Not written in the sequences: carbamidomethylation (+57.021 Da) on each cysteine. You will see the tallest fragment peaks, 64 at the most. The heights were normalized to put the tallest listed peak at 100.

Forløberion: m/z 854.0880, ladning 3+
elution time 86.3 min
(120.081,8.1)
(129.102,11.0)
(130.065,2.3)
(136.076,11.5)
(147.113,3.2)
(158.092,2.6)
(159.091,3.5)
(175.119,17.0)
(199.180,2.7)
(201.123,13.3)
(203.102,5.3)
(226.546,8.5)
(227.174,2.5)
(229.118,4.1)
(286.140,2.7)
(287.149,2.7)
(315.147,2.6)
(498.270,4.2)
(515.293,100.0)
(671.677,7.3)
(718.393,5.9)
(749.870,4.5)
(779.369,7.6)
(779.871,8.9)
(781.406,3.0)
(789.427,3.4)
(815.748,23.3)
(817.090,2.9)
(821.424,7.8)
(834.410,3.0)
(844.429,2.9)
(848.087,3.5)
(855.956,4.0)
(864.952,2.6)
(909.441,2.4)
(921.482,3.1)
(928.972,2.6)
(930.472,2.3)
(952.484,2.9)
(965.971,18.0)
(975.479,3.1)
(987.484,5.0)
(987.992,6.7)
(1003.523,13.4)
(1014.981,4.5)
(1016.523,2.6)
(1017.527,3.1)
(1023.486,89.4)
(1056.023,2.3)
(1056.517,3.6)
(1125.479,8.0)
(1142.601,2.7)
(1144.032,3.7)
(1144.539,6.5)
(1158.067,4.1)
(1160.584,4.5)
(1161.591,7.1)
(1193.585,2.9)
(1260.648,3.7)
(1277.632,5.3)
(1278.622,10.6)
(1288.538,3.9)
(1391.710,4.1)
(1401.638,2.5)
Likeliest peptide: DIGFDREYEYIRPYIDPSGVR - very high
Molecular formula: C116H170N30O36; Mass error: +1.1 ppm; Share of listed intensity explained: 72%; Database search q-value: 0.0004; Source protein: Glycoside hydrolase (Ferpe_1204, H9UCP9); Position in protein: 264-284; Precursor neutral mass: 2559.242 Da; Order not shown by the fragments: F4-R6, E7-E9, P13-Y14, P17-G19
Fragment ions:
(120.081,8.1) (imm. F)
(129.102,11.0) (?)
(130.065,2.3) (?)
(136.076,11.5) (imm. Y)
(147.113,3.2) (?)
(158.092,2.6) (y1-NH3)
(159.091,3.5) (?)
(175.119,17.0) (y1)
(199.180,2.7) (?)
(201.123,13.3) (a2)
(203.102,5.3) (?)
(226.546,8.5) (?)
(227.174,2.5) (?)
(229.118,4.1) (b2)
(286.140,2.7) (b3)
(287.149,2.7) (?)
(315.147,2.6) (?)
(498.270,4.2) (y5-NH3)
(515.293,100.0) (y5)
(671.677,7.3) (?)
(718.393,5.9) (y12++)
(749.870,4.5) (?)
(779.369,7.6) (b12++)
(779.871,8.9) (b12++ isotope)
(781.406,3.0) (?)
(789.427,3.4) (?)
(815.748,23.3) (y20+++)
(817.090,2.9) (?)
(821.424,7.8) (?)
(834.410,3.0) (?)
(844.429,2.9) (?)
(848.087,3.5) (parent-H2O+++)
(855.956,4.0) (?)
(864.952,2.6) (?)
(909.441,2.4) (b14++)
(921.482,3.1) (?)
(928.972,2.6) (y15++)
(930.472,2.3) (?)
(952.484,2.9) (?)
(965.971,18.0) (b15++)
(975.479,3.1) (?)
(987.484,5.0) (?)
(987.992,6.7) (?)
(1003.523,13.4) (y9)
(1014.981,4.5) (b16-NH3++)
(1016.523,2.6) (?)
(1017.527,3.1) (?)
(1023.486,89.4) (b16++)
(1056.023,2.3) (y17-NH3++)
(1056.517,3.6) (y17-NH3++ isotope)
(1125.479,8.0) (b9)
(1142.601,2.7) (y10-NH3)
(1144.032,3.7) (b19++)
(1144.539,6.5) (b19++ isotope)
(1158.067,4.1) (y19-NH3++)
(1160.584,4.5) (?)
(1161.591,7.1) (?)
(1193.585,2.9) (b20++)
(1260.648,3.7) (?)
(1277.632,5.3) (?)
(1278.622,10.6) (?)
(1288.538,3.9) (b10)
(1391.710,4.1) (?)
(1401.638,2.5) (b11)

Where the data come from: The material is from Fervidobacterium pennivorans DSM 9078. Conditions of this sample: strain: DSM 9078; genome: CP003260. Digested with trypsin. Data were collected on Orbitrap Exploris 480.